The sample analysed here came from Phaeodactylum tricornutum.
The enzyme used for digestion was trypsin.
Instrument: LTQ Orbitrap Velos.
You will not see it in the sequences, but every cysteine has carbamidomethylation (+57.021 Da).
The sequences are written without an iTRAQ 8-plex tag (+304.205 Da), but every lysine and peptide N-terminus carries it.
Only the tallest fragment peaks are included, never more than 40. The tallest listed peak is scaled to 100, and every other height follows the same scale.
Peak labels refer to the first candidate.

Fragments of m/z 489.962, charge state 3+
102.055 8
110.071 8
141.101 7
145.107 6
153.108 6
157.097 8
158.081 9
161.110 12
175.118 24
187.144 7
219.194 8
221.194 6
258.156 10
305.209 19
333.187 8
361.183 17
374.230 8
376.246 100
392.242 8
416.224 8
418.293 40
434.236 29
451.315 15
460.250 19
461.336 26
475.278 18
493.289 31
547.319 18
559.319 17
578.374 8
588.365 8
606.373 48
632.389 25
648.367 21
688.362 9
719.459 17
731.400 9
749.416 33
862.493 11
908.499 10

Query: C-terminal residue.
The residue is arginine (R).

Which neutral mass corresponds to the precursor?
Computed: 1466.864 Da. Method: (m/z − 1.00728) × 3.

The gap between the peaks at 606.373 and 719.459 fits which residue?
With a residue mass of 113.084, leucine or isoleucine (L/I) matches the gap of 113.086.

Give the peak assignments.
606.373 = b3, 749.416 = y7, 493.289 = b2, 434.236 = y4, 175.118 = y1, 648.367 = y6, 305.209 = intact tag, 547.319 = y5, 475.278 = b2-H2O, 719.459 = b4, 862.493 = y8, 258.156 = y2-H2O, 731.400 = y7-H2O, 333.187 = y3, 392.242 = b1, 588.365 = b3-H2O, 416.224 = y4-H2O, 578.374 = a3

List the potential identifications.
STLLTTLTGTR (high, 99%)

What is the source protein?
OBG-type G domain-containing protein (PTTT1_LOCUS17047, A0A8J9T3K8), residues 37 to 47.

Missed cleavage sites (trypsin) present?
None were missed.